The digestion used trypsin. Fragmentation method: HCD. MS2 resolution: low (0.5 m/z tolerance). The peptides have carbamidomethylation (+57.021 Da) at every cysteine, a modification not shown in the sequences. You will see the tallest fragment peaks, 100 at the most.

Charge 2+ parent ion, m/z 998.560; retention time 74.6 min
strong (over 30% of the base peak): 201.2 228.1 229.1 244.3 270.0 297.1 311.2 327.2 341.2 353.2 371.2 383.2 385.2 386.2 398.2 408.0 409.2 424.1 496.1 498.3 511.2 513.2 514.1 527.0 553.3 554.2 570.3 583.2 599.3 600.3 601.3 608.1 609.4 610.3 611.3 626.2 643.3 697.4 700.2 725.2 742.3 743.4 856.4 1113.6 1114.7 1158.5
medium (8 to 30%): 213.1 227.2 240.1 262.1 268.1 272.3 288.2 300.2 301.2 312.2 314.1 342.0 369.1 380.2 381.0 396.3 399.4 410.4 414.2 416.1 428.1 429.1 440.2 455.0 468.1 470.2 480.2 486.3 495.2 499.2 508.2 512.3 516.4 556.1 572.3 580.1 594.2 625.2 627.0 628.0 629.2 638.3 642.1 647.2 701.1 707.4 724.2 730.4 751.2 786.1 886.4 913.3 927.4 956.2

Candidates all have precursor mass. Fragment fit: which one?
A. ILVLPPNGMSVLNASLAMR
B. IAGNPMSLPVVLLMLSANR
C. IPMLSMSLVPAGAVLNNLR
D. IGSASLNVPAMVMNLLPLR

Chosen: D (IGSASLNVPAMVMNLLPLR). Totals of matched b and y ions: 3 for A, 1 for B, 8 for C and 11 for D.

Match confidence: 99%
Identified fragments:
240.1 → b3-H2O+
288.2 → y2+
301.2 → a4+
311.2 → b4-H2O+
385.2 → y3+
398.2 → b5-H2O+
416.1 → b5+
480.2 → y4-H2O+
498.3 → y4+
511.2 → b6-H2O+
594.2 → y5-NH3+
611.3 → y5+
625.2 → b7-H2O+
626.2 → b7-NH3+
643.3 → b7+
707.4 → y6-H2O+
724.2 → b8-H2O+
725.2 → y6+
742.3 → b8+
856.4 → y7+